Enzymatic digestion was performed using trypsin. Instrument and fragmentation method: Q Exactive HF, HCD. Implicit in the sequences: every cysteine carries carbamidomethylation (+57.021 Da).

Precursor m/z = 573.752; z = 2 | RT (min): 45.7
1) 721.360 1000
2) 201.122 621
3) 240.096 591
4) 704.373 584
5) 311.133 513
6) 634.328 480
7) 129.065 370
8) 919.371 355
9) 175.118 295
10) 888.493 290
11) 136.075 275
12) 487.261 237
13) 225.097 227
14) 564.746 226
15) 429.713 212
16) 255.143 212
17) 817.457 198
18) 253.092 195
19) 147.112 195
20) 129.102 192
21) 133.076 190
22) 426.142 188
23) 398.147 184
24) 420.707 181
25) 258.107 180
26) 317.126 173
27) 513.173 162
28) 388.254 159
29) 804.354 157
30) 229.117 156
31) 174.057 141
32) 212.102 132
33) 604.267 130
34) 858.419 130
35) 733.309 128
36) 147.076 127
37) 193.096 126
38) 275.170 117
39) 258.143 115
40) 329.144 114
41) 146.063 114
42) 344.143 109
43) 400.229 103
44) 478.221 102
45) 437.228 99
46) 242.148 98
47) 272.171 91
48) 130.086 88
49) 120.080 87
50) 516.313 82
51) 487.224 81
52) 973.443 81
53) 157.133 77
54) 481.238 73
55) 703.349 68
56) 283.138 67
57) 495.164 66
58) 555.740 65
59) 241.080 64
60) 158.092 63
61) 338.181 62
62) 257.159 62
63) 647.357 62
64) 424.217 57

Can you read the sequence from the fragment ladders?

From precursor m/z 573.752 and charge 2+, the neutral mass comes to 1145.489 Da.

Beginning at water plus a proton (19.018), read the y ions from the C-terminus:
y1 175.118: +156.100 = R
y2 272.171: +97.053 = P
y? 400.229: +128.058 = a gap that may be Q, or A + G (this step gives no order)
y? 487.261: +87.032 = S
y? 634.328: +147.067 = F
y? 721.360: +87.032 = S
y? 858.419: +137.059 = H
y? 973.443: +115.024 = D
From the end of the y ladder to the whole peptide (MH+): 173.05 = M with the terminal +42.01

b series, N-terminal residue first, counted from a proton (1.007):
b1 174.057: +173.050 = M with the terminal +42.01
b3 426.142: +252.085 = a gap that may be D + H (this step gives no order)
b4 513.173: +87.031 = S

From these steps alone: [Acetyl]-MDHSFS[128.058]PR.

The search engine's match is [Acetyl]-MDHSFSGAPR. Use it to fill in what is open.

GA accounts for the 128.058 gap (calc. 128.059).
Calculated mass 1145.492 Da; observed 1145.489 Da.

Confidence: confident, 99%
What each peak is: 120.080 [immonium F] | 146.063 [a1] | 158.092 [y1-NH3] | 174.057 [b1] | 175.118 [y1] | 255.143 [y2-NH3] | 272.171 [y2] | 398.147 [a3] | 400.229 [y4] | 420.707 [y8-H2O²⁺] | 426.142 [b3] | 429.713 [y8²⁺] | 478.221 [y9-H2O²⁺] | 487.224 [y9²⁺] | 487.261 [y5] | 495.164 [b4-H2O] | 513.173 [b4] | 564.746 [precursor-H2O²⁺] | 634.328 [y6] | 703.349 [y7-H2O] | 721.360 [y7] | 858.419 [y8] | 973.443 [y9]